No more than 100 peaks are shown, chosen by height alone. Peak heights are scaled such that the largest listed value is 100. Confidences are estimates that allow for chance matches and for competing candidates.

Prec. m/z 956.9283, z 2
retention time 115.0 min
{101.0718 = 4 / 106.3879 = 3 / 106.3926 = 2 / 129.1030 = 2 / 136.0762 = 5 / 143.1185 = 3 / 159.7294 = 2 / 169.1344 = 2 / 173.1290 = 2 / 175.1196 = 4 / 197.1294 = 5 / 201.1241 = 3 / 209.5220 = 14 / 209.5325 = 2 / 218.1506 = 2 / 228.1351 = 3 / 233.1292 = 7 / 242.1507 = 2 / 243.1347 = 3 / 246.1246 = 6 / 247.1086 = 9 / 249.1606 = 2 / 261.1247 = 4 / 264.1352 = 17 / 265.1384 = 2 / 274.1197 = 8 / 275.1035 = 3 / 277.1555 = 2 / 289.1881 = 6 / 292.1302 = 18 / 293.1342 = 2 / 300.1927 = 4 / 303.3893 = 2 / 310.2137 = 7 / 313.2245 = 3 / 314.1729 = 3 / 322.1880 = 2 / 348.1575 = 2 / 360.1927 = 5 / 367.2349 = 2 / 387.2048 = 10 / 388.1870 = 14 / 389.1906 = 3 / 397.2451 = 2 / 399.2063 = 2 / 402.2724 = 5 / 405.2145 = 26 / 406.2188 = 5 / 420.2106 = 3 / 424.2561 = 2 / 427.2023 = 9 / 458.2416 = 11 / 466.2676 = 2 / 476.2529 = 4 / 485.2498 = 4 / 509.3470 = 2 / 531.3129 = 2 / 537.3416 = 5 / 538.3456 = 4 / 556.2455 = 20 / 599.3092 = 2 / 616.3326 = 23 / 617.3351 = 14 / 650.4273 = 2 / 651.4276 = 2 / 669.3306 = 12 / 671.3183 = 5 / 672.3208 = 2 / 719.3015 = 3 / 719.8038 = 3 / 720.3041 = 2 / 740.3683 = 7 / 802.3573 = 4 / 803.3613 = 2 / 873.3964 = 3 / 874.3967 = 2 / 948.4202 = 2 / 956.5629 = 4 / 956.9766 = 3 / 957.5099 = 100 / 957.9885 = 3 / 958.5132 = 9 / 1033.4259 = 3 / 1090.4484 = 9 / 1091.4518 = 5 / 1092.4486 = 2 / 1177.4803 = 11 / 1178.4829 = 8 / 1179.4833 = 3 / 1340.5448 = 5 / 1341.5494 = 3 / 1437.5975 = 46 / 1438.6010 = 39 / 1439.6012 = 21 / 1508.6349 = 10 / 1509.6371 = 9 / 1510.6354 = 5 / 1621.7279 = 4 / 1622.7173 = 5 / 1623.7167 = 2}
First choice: QYLAPYSGC[+57.0215]AMGEYFR
Conf.: confident, 99%
Competing matches: -
Elemental formula: C86H121N21O25S2 | Monoisotopic mass: 1911.8284 Da | Error: +7.1 ppm | Explained intensity: 53% | Bond coverage: 13 of 15 | From protein: ATP synthase subunit alpha, mitochondrial (blw, P35381) | Species: Drosophila melanogaster | Neutral mass: 1911.842 Da | Residues whose order the peaks leave open: Q1-Y2, G12-E13
Ions assigned:
- a_1, 101.0718
- immonium Y, 136.0762
- y_1, 175.1196
- internal PY-CO, 233.1292
- internal YL-CO, 249.1606
- internal PY, 261.1247
- a_2, 264.1352
- a_2 isotope, 265.1384
- b_2-H2O, 274.1197
- b_2-NH3, 275.1035
- internal YL, 277.1555
- b_2, 292.1302
- b_2 isotope, 293.1342
- y_2, 322.1880
- internal PYS, 348.1575
- b_3-H2O, 387.2048
- b_3-NH3, 388.1870
- b_3-NH3 isotope, 389.1906
- b_3, 405.2145
- b_3 isotope, 406.2188
- b_4-H2O, 458.2416
- b_4, 476.2529
- y_3, 485.2498
- y_5, 671.3183
- y_5 isotope, 672.3208
- y_12 2+, 719.3015
- y_12 2+ isotope, 719.8038
- y_12 2+ 2nd isotope, 720.3041
- y_6, 802.3573
- y_6 isotope, 803.3613
- y_7, 873.3964
- y_7 isotope, 874.3967
- prec-NH3 2+, 948.4202
- y_8, 1033.4259
- y_9, 1090.4484
- y_9 isotope, 1091.4518
- y_9 2nd isotope, 1092.4486
- y_10, 1177.4803
- y_10 isotope, 1178.4829
- y_10 2nd isotope, 1179.4833
- y_11, 1340.5448
- y_11 isotope, 1341.5494
- y_12, 1437.5975
- y_12 isotope, 1438.6010
- y_12 2nd isotope, 1439.6012
- y_13, 1508.6349
- y_13 isotope, 1509.6371
- y_13 2nd isotope, 1510.6354
- y_14, 1621.7279
- y_14 isotope, 1622.7173
- y_14 2nd isotope, 1623.7167

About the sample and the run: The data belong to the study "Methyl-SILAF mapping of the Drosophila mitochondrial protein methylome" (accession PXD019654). Taxonomy: Drosophila melanogaster. The peptides result from digestion with trypsin. Fragmented using HCD.